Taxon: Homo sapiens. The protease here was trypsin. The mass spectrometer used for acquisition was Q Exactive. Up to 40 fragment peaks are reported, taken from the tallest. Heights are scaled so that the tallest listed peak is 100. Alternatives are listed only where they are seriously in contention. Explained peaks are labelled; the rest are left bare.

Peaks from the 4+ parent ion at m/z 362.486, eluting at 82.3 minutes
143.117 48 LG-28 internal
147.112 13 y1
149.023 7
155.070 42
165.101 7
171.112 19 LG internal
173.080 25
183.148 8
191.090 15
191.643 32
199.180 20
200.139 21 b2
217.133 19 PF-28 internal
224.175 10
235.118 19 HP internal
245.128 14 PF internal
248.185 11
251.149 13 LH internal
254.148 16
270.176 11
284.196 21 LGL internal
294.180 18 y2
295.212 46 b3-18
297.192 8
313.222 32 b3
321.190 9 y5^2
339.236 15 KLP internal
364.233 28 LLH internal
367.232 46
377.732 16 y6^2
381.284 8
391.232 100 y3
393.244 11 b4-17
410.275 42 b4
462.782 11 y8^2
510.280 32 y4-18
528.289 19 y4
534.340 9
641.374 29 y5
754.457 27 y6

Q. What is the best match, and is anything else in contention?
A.
1) AKLPLGLLLHPFK [99%]

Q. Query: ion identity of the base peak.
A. The annotation at m/z 391.232 is y3, which stands for the last 3 residues (PFK), charge 1+.

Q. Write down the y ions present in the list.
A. y1, y2, y3, y4, y5, y6 and y8.

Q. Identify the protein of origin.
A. Protein transport protein Sec24A (SEC24A, O95486), residues 403 to 415.